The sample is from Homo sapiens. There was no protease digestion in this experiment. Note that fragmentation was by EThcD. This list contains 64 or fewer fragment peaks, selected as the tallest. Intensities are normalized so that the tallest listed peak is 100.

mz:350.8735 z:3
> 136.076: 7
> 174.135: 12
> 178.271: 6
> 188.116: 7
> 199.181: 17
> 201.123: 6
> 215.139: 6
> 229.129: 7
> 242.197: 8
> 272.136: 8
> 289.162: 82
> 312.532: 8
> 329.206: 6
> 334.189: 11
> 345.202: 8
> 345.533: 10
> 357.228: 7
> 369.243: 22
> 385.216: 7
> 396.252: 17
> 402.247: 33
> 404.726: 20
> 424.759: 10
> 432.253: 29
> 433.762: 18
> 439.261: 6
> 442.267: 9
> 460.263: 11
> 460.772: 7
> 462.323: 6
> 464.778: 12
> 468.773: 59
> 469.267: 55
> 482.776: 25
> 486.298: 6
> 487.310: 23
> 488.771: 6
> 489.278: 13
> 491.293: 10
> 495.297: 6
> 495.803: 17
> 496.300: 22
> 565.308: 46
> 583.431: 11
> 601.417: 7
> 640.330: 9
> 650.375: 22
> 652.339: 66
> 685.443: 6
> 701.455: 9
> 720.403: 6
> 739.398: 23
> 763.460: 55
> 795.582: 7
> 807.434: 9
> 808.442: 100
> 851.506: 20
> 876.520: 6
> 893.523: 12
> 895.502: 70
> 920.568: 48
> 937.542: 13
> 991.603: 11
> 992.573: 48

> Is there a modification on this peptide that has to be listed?
No.

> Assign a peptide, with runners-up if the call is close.
DRLYSRKI
Estimated probability: 99%
Next best: none found

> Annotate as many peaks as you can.
| m/z | ion |
|---|---|
| 808.442 | c6+ |
| 289.162 | c2+ |
| 652.339 | c5+ |
| 468.773 | c7++ |
| 763.460 | z6+ |
| 920.568 | z7+H+ |
| 565.308 | c4+ |
| 402.247 | c3+ |
| 487.310 | z4+ |
| 650.375 | z5+ |
| 404.726 | c6++ |
| 460.263 | b7++ |
| 807.434 | c6-H+ |
| 312.532 | y7+++ |
| 272.136 | b2+ |
| 385.216 | b3+ |
| 357.228 | a3+ |
| 136.076 | immonium Y |